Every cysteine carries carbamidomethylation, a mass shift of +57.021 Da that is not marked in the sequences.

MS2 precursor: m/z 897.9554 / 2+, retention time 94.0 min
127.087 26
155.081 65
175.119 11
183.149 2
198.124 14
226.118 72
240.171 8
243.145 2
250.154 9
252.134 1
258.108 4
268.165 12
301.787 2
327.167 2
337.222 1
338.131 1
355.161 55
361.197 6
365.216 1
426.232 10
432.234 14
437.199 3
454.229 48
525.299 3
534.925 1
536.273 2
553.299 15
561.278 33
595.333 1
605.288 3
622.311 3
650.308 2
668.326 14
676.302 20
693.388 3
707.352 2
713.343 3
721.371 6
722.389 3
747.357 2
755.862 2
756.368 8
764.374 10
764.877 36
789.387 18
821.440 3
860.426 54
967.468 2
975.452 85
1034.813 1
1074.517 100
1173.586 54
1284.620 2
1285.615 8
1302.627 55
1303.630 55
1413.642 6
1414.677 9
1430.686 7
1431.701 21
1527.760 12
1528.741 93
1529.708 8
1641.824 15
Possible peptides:
1. GPLPQEVVDALDEAWR | secure
Mods: none
Formula: C80H123N21O26
Mass error: +0.8 ppm
Explained intensity: 77%
Protein: NADP-dependent oxidoreductase domain-containing protein (SMACR_09251, A0A8S8ZJJ8)
Position in protein: 344-359
Neutral mass: 1793.896 Da
Residues whose order the peaks leave open: G1-P2
Ion assignments:
- 175.12: y1
- 361.20: y2
- 432.23: y3
- 561.28: y4
- 676.30: y5
- 789.39: y6
- 860.43: y7
- 975.45: y8
- 1074.52: y9
- 1173.59: y10
- 1302.63: y11
- 1430.69: y12
- 764.37: y13^2+
- 155.08: b2
- 268.17: b3
- 365.22: b4
- 622.31: b6
- 1284.62: y11-H2O
- 1285.62: y11-NH3
- 755.86: y13-NH3^2+
- 250.15: b3-H2O
- 605.29: b6-NH3
- 127.09: a2
- 240.17: a3
- 337.22: a4
- 198.12: int. PQ-CO
- 226.12: int. PQ
- 258.11: int. QE
- 355.16: int. PQE
- 454.23: int. PQEV
- 553.30: int. PQEVV
- 668.33: int. PQEVVD
- 1303.63: y11 isotope

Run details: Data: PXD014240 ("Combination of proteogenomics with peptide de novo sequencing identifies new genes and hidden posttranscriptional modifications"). In terms of species, the sample is from Sordaria macrospora. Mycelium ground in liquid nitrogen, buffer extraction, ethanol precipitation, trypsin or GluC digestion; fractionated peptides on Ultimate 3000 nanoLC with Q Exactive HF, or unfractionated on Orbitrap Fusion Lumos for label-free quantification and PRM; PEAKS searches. Experimental condition: strain: R19027 (wild type); genotype: wild type; genome: PRJNA391581; material: mycelium; time: 7 days; medium: BMM liquid medium; method: trypsin digestion, pH 8. The protein sample was treated with trypsin for digestion.